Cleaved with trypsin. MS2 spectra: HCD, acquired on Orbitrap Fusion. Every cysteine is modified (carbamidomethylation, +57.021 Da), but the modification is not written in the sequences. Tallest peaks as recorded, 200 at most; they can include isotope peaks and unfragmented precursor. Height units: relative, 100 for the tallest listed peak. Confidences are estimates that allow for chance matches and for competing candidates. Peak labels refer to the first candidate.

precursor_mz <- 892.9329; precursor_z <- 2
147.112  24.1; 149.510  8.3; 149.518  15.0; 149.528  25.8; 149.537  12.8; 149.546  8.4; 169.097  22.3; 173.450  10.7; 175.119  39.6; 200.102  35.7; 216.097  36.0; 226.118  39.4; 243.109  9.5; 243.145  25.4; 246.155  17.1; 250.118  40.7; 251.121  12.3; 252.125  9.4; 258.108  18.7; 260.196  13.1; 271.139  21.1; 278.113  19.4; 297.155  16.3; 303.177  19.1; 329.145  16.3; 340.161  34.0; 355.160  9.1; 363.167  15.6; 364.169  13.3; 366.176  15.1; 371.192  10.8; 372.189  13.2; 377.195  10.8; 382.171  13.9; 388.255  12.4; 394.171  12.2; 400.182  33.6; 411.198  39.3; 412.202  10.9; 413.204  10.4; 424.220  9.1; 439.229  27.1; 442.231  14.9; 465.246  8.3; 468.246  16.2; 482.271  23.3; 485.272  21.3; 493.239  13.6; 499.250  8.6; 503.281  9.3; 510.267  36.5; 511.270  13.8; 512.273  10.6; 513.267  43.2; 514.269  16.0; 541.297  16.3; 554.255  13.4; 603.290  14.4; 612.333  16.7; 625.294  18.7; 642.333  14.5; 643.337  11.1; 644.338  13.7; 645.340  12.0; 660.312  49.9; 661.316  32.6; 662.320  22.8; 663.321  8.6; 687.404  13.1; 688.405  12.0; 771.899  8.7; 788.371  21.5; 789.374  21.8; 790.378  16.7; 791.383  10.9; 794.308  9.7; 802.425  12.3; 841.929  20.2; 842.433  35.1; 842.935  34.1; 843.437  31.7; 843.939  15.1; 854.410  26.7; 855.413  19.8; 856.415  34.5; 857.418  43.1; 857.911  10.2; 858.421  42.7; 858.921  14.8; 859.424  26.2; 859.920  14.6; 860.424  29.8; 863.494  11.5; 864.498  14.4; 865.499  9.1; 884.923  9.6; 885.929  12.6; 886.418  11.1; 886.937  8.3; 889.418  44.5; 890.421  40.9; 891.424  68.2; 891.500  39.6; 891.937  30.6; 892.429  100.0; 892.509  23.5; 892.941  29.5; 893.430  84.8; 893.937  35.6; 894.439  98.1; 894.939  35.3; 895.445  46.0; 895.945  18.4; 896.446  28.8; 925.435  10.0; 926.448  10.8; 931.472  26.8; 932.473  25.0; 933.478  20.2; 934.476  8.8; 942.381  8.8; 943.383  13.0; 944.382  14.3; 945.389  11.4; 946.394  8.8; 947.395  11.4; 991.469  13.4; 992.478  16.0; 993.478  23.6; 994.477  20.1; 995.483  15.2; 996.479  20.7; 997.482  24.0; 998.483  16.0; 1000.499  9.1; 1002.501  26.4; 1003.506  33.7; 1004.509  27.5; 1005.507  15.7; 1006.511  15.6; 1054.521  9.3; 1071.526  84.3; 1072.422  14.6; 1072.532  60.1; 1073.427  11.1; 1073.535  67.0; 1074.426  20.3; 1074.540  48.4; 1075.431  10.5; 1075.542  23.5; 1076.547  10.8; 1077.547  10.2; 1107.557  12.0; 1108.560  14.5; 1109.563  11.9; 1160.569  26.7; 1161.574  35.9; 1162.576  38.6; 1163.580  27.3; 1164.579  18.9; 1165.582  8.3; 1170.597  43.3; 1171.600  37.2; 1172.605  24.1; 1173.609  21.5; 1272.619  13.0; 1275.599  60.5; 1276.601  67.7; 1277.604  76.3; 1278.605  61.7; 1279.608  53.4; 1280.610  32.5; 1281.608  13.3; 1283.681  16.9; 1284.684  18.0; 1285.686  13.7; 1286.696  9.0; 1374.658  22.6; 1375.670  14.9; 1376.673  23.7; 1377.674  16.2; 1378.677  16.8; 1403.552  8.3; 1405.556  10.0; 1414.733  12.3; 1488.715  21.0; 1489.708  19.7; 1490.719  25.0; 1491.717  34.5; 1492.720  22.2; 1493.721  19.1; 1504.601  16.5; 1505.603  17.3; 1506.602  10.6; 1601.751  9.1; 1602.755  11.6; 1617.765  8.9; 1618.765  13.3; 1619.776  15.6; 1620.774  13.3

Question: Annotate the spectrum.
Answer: y1 at 175.119, y2 at 246.155, y3 at 377.195, y5 at 603.290, y6 at 660.312, y7 at 788.371, y8 at 889.418, y9 at 1002.501, y10 at 1073.535, y11 at 1160.569, y12 at 1275.599, y13 at 1374.658, y14 at 1488.715, y16++ at 857.418, b2 at 169.097, b3 at 297.155, b4 at 411.198, b5 at 510.267, b6 at 625.294, b4-NH3 at 394.171, b5-NH3 at 493.239, a5 at 482.271, internal NVD at 329.145, internal PQN at 340.161, internal PQNV at 439.229, internal PQNVD at 554.255, b4 isotope at 412.202, b5 isotope at 511.270, y6 isotope at 661.316, y6 2nd isotope at 662.320, y6 3rd isotope at 663.321, y7 isotope at 789.374, y7 2nd isotope at 790.378, y7 3rd isotope at 791.383, y8 isotope at 890.421, y10 isotope at 1074.540, y10 2nd isotope at 1075.542, y10 3rd isotope at 1076.547, y11 isotope at 1161.574, y11 2nd isotope at 1162.576, y11 3rd isotope at 1163.580, y12 isotope at 1276.601, y12 2nd isotope at 1277.604, y12 3rd isotope at 1278.605, y13 isotope at 1375.670, y13 2nd isotope at 1376.673, y13 3rd isotope at 1377.674, y14 isotope at 1489.708, y14 2nd isotope at 1490.719, y14 3rd isotope at 1491.717

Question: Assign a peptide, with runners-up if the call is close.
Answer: APQNVDSALTQGPEMAR (0.99)

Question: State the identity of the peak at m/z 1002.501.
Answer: The ion y9 gives the peak at m/z 1002.501; it corresponds to the last 9 residues (LTQGPEMAR), charge 1+.

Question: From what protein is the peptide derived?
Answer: Soluble lytic murein transglycosylase (slt, P0AGC4), residues 398 to 414.

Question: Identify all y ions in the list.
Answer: y1, y2, y3, y5, y6, y7, y8, y9, y10, y11, y12, y13, y14 and y16.

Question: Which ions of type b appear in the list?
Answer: b2, b3, b4, b5 and b6.